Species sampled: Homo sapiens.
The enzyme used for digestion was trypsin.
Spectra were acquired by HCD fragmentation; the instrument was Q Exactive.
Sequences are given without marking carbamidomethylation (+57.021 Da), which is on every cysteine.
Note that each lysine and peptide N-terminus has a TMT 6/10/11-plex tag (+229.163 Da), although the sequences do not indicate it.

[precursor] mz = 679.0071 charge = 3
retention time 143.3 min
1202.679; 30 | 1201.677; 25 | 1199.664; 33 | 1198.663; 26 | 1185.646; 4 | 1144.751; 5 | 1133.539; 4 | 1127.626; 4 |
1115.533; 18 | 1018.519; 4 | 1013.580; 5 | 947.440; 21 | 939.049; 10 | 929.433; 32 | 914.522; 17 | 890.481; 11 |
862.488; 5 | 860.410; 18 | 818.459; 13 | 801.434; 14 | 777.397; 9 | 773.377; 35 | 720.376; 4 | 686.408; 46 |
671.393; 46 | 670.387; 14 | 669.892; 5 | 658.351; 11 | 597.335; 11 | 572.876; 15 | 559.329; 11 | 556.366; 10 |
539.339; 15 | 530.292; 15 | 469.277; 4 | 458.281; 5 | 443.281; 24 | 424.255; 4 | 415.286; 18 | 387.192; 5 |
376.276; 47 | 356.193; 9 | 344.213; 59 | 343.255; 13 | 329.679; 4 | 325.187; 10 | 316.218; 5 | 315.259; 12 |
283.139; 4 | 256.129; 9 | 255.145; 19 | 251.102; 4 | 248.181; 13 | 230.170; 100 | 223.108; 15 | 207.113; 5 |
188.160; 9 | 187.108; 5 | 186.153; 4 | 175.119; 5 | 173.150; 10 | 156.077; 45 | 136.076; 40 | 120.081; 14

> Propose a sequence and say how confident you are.
NWQDSSVSYAAGALTVH
P(correct): 99%

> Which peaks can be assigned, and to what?
mz,ion
156.077,y(1)
255.145,y(2)
356.193,y(3)
469.277,y(4)
597.335,y(6)
344.213,b(1)
530.292,b(2)
658.351,b(3)
773.377,b(4)
860.410,b(5)
947.440,b(6)
1133.539,b(8)
929.433,b(6)-H2O
1115.533,b(8)-H2O
316.218,a(1)
136.076,immonium Y
230.170,whole tag
Likely also present: NVLDFYK/2 at m/z 678.90, with y(1) 376.276, b(2) 443.281, y(2) 539.339, b(3) 556.366, b(4) 671.393, y(3) 686.408, y(4) 801.434, b(5) 818.459, y(5) 914.522, y(6) 1013.580